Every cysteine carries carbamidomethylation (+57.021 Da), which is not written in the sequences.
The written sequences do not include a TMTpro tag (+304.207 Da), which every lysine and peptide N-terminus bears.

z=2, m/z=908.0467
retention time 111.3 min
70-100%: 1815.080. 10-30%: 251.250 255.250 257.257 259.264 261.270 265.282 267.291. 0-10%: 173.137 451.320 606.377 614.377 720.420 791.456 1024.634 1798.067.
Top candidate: TTVNAPSLLYK [0.90]
Mods: only the fixed ones
Chemical formula: C71[13C]14H141N15[15N]4O23
Calculated monoisotopic mass: 1814.0799 Da
Bonds covered: 5 of 10
Order not fixed by the main ion series: T1-V3, P6-L9
Ions assigned:
y1: 451.320
b3: 606.377
y2: 614.377
b4: 720.420
b5: 791.456
y6: 1024.634
prec: 1815.080

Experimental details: The sample comes from Cricetulus griseus. The sample: run type: fraction series; strain: CHO-K1 GS; material: cells; extract: tryptic peptides, high pH reversed-phase fraction; fraction: fraction 4. The digestion used trypsin. The experiment used timsTOF Pro as its mass spectrometer.